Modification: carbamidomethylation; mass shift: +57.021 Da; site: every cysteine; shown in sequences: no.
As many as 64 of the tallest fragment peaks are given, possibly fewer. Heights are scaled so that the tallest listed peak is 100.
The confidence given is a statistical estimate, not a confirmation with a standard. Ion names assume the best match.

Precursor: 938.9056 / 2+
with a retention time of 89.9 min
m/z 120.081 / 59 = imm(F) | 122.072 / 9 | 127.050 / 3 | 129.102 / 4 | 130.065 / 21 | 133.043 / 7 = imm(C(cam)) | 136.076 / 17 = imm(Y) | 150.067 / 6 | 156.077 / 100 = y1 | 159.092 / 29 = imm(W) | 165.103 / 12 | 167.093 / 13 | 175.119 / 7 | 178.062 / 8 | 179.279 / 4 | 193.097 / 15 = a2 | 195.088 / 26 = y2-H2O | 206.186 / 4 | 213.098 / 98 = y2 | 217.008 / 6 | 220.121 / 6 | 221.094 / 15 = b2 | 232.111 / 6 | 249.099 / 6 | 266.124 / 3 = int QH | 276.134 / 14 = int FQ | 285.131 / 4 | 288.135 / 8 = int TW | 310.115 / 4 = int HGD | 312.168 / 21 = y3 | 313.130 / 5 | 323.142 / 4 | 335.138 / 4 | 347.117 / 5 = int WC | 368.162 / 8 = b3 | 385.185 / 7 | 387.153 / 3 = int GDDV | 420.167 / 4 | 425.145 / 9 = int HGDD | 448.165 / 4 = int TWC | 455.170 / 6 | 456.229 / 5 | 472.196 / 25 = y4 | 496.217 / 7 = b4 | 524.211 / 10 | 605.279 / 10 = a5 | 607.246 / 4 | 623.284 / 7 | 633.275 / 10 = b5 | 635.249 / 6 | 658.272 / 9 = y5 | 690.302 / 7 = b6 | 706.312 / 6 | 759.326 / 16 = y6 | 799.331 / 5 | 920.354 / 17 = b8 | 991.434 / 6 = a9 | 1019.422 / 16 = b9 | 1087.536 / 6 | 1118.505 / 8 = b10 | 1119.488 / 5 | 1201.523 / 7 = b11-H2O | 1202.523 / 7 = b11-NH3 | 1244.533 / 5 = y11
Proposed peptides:
1. GYFQHGDDVVTWCVGH (prob. 99%)
Mods: only the fixed ones | Mass error: -1.7 ppm | Intensity explained: 75% | Backbone bonds with an ion: 13 of 15 | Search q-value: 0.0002 | Organism: Proteus mirabilis | Stretches of unproven order: G1-Y2

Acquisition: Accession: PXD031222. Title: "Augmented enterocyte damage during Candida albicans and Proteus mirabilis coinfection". The study's record names Candida albicans and Proteus mirabilis HI4320. The protein sample was treated with trypsin for digestion. Spectra from Q Exactive HF.